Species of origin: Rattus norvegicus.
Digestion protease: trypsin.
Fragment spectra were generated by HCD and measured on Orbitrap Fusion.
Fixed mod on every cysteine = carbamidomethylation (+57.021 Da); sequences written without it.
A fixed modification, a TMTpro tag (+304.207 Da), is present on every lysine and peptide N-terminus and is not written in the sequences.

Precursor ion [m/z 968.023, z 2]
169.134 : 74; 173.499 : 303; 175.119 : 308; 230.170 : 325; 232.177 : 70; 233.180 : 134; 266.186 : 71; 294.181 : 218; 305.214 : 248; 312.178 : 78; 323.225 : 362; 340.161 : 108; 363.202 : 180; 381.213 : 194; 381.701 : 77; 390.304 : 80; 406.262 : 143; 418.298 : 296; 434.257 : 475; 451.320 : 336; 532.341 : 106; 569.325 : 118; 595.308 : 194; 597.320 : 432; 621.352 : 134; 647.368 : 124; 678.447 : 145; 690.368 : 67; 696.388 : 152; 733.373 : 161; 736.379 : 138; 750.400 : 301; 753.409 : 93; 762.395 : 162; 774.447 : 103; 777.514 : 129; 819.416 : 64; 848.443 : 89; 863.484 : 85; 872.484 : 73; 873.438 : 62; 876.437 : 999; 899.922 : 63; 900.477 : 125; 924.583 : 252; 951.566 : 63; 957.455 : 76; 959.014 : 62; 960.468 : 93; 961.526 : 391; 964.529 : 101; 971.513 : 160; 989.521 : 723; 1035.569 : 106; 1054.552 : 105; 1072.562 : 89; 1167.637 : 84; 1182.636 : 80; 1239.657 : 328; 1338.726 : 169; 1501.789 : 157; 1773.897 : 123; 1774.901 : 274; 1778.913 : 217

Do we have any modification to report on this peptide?
No modification to report.

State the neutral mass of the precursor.
1934.031 Da, from (m/z − 1.00728) × 2.

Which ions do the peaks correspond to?
175.119: y1 +R
312.178: y2 +H
750.400: y6
863.484: y7 +L
964.529: y8 +T
1035.569: y9 +A
1182.636: y10 +F
1239.657: y11 +G
1338.726: y12 +V
1501.789: y13 +Y
434.257: b1 +E
597.320: b2 +Y
696.388: b3 +V
753.409: b4 +G
900.477: b5 +F
971.513: b6 +A
1072.562: b7 +T
733.373: y6-NH3
1054.552: b7-H2O
1167.637: b8-H2O
406.262: a1
569.325: a2
872.484: a5
959.014: p-H2O^2+
340.161: PNQ internal
305.214: cleaved tag

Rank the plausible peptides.
EYVGFATLPNQVHR 99%